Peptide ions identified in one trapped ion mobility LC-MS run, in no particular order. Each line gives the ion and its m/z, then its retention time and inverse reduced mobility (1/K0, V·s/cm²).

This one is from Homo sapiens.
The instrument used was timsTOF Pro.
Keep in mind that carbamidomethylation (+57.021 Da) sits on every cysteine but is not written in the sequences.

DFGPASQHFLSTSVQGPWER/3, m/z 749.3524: 72.4 min, 1/K0 0.897
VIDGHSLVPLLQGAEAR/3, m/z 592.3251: 68.1 min, 1/K0 0.851
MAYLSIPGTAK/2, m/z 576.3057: 56.7 min, 1/K0 0.900
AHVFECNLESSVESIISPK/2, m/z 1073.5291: 77.4 min, 1/K0 1.229
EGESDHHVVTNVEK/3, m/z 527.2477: 17.4 min, 1/K0 0.868
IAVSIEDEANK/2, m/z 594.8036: 39.1 min, 1/K0 0.906
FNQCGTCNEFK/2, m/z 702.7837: 29.3 min, 1/K0 0.973
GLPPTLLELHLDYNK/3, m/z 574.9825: 75.4 min, 1/K0 0.823
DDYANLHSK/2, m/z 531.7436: 18.5 min, 1/K0 0.861
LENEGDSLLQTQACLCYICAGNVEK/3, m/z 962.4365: 75.9 min, 1/K0 1.055
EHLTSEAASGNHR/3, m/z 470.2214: 4.4 min, 1/K0 0.802
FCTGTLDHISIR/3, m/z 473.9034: 50.7 min, 1/K0 0.792
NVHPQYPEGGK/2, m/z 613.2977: 17.8 min, 1/K0 0.910
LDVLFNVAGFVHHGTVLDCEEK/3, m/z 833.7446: 82.2 min, 1/K0 1.039
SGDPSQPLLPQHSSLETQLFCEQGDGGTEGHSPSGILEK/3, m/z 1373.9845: 70.5 min, 1/K0 1.166
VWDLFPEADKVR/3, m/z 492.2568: 67.2 min, 1/K0 0.850
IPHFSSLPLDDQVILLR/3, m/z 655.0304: 84.8 min, 1/K0 0.890
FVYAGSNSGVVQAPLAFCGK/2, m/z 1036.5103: 69.9 min, 1/K0 1.202
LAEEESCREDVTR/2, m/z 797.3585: 22.9 min, 1/K0 1.029
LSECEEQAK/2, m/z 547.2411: 14.1 min, 1/K0 0.857
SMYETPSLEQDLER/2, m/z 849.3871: 59.0 min, 1/K0 1.069
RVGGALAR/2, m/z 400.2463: 2.5 min, 1/K0 0.768
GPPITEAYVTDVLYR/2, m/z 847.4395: 77.0 min, 1/K0 1.102
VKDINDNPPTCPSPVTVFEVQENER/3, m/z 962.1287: 62.0 min, 1/K0 1.022
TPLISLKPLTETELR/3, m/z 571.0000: 69.4 min, 1/K0 0.900
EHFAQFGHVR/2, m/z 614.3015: 25.7 min, 1/K0 0.944
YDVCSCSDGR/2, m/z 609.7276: 23.1 min, 1/K0 0.908
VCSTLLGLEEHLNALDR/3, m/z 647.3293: 75.3 min, 1/K0 0.937
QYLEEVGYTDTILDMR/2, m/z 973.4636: 80.5 min, 1/K0 1.184
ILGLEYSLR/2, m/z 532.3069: 58.4 min, 1/K0 0.885
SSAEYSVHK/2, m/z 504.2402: 3.7 min, 1/K0 0.828
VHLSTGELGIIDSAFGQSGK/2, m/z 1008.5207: 72.6 min, 1/K0 1.212
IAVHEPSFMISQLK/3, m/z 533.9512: 61.9 min, 1/K0 0.807
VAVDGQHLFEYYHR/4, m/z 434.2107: 49.8 min, 1/K0 0.775
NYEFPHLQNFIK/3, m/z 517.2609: 67.6 min, 1/K0 0.900
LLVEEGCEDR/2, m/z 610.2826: 33.6 min, 1/K0 0.903
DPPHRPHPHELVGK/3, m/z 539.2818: 16.4 min, 1/K0 0.869
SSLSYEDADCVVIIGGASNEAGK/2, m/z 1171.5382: 65.7 min, 1/K0 1.246
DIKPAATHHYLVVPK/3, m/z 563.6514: 34.2 min, 1/K0 0.950
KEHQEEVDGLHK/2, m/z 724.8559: 4.8 min, 1/K0 0.972
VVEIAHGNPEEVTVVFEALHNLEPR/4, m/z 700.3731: 92.2 min, 1/K0 1.002
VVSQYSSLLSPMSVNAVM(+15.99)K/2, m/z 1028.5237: 71.4 min, 1/K0 1.207
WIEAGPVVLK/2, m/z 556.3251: 62.5 min, 1/K0 0.882
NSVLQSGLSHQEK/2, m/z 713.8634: 26.4 min, 1/K0 1.011
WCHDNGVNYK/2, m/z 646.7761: 22.4 min, 1/K0 0.932
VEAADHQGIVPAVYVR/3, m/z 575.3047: 49.4 min, 1/K0 0.895
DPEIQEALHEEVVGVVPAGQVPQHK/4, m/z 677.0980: 66.6 min, 1/K0 0.977
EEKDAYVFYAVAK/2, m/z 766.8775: 50.9 min, 1/K0 1.035
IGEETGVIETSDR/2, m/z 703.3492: 43.2 min, 1/K0 1.037
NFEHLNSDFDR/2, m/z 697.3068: 39.2 min, 1/K0 0.978
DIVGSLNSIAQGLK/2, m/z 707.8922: 85.3 min, 1/K0 0.991
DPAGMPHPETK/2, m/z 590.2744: 24.1 min, 1/K0 0.890
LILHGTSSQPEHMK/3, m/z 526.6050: 25.0 min, 1/K0 0.862
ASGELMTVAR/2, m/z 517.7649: 34.3 min, 1/K0 0.821
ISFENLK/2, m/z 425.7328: 44.3 min, 1/K0 0.794
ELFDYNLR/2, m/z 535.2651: 59.2 min, 1/K0 0.877
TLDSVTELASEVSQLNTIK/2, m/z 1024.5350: 91.9 min, 1/K0 1.192
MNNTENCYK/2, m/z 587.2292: 12.8 min, 1/K0 0.872
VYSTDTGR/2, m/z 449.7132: 11.5 min, 1/K0 0.807
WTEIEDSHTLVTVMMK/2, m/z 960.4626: 69.6 min, 1/K0 1.195
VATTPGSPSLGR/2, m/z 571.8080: 30.7 min, 1/K0 0.891